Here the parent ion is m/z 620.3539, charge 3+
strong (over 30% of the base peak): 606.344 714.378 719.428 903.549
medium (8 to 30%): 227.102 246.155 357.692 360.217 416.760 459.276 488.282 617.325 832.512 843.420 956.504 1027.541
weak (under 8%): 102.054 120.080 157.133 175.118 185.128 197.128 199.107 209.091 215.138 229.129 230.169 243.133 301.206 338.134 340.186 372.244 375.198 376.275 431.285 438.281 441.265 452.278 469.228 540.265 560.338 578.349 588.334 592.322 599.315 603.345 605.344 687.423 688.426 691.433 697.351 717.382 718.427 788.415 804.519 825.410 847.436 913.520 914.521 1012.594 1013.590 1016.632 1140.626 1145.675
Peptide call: (tmt)-AASFLLALEPELEAR
Assignment confidence: secure
Formula: C82[13C]4H140N19[15N]O25; Theoretical neutral mass: 1858.0403 Da; Taxon: Felis catus; Precursor neutral mass: 1858.040 Da; Stretches of unproven order: none
Fragment ions: 719.428 b5; 714.378 y6; 606.344 b4; 903.549 b7; 832.512 b6; 956.504 y8; 843.420 y7; 246.155 y2; 488.282 y4; 1027.541 y9; 357.692 y6²⁺; 227.102 int. EP; 459.276 b3; 617.325 y5; 825.410 y7-H2O; 691.433 a5; 578.349 a4; 157.133 int. LA-CO; 588.334 b4-H2O; 175.118 y1; 185.128 int. LA; 243.133 int. LE; 697.351 y6-NH3; 230.169 cleaved tag; 1140.626 y10; 215.138 int. LE-CO; 375.198 y3; 199.107 int. EP-CO; 469.228 int. LEPE; 120.080 imm F; 340.186 int. LEP; 372.244 b2; 441.265 b3-H2O; 1016.632 b8; 229.129 y2-NH3; 301.206 b1; 1145.675 b9; 102.054 imm E; 804.519 a6; 599.315 y5-H2O; 209.091 int. EP-H2O; 540.265 int. PELEA; 431.285 a3

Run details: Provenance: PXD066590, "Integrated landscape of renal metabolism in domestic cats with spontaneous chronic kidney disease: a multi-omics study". Sample species: Felis catus. Experimental condition: material: kidney medulla. For digestion, trypsin was used. Note that the instrument was Orbitrap Fusion Lumos.